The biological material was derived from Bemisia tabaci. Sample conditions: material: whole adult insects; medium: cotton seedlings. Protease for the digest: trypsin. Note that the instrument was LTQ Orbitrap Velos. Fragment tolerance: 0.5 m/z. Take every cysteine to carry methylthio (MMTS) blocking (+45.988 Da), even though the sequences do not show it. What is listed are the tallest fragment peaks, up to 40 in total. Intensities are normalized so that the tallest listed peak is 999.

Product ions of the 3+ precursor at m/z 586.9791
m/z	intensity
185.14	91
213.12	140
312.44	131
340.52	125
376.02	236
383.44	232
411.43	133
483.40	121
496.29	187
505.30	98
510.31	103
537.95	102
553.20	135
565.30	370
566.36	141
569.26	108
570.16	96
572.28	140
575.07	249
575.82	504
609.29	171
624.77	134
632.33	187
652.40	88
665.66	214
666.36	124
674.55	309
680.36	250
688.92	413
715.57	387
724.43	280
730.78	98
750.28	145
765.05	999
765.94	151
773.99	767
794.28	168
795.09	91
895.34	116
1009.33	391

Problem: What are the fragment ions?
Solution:
185.14  a2
213.12  b2
376.02  b8^2
411.43  b4
483.40  b10^2
496.29  y4
505.30  y9^2
565.30  b6-NH3
566.36  b6-NH3 13C
575.82  b12^2
609.29  y5
632.33  b13^2
674.55  y13^2
680.36  y6
688.92  b14^2
715.57  y14-H2O^2
724.43  y14^2
750.28  b8
765.05  y15-H2O^2
773.99  y15^2
794.28  y7
795.09  y7 13C
895.34  y8
1009.33  y9

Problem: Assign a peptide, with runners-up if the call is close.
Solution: VLVVGNPANTNALICSK (confidence 99%)

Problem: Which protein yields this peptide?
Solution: Malate dehydrogenase (BEMITA_LOCUS5247, A0A7S5HG12), residues 126 to 142.

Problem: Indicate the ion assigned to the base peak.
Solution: Ion: y15-H2O^2. m/z: 765.05. Corresponds to the last 15 residues (VVGNPANTNALICSK), charge 2+ after loss of water.

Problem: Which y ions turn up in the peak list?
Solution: y4, y5, y6, y7, y8, y9, y13, y14 and y15.